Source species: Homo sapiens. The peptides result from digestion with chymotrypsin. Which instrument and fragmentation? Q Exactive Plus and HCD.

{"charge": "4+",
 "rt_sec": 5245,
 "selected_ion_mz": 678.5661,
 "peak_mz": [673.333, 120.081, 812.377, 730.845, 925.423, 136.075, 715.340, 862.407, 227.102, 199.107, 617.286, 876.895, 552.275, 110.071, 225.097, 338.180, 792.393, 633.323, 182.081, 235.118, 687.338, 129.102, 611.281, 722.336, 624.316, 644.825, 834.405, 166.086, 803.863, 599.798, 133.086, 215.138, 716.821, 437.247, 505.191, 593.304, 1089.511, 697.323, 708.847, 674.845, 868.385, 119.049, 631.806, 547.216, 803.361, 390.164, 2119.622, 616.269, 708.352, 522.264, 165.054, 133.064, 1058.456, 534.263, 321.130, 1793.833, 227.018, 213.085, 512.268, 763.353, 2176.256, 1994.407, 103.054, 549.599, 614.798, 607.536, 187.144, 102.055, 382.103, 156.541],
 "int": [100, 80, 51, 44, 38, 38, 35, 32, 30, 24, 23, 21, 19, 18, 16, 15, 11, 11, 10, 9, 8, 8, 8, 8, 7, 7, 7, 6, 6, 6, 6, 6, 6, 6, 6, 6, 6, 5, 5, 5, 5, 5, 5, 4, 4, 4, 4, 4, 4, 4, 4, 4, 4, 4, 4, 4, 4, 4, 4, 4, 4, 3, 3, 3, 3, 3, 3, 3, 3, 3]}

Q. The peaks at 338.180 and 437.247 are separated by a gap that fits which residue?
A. With a residue mass of 99.068, valine (V) matches the gap of 99.067.

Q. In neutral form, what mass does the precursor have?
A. From (m/z − 1.00728) × 4 we get 2710.235 Da.

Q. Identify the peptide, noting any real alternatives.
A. SHLVDYFPEYDGPQRDAQAAREF
Certainty: confident
Lower-ranked matches: none in contention

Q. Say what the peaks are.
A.
  673.333 y12^2
  120.081 imm. F
  812.377 y14^2
  730.845 y13^2
  925.423 y16^2
  136.075 imm. Y
  715.340 b6
  862.407 b7
  227.102 PE internal
  199.107 PE-CO internal
  617.286 y16^3
  876.895 y15^2
  552.275 b5
  110.071 imm. H
  225.097 b2
  338.180 b3
  792.393 y7
  722.336 y13-NH3^2
  644.825 y11^2
  166.086 y1
  803.863 y14-NH3^2
  437.247 b4
  505.191 PEYD internal
  593.304 y5
  697.323 b6-H2O
  868.385 y15-NH3^2
  803.361 y14-H2O^2
  390.164 PEY internal
  522.264 y4
  534.263 b5-H2O
  102.055 imm. E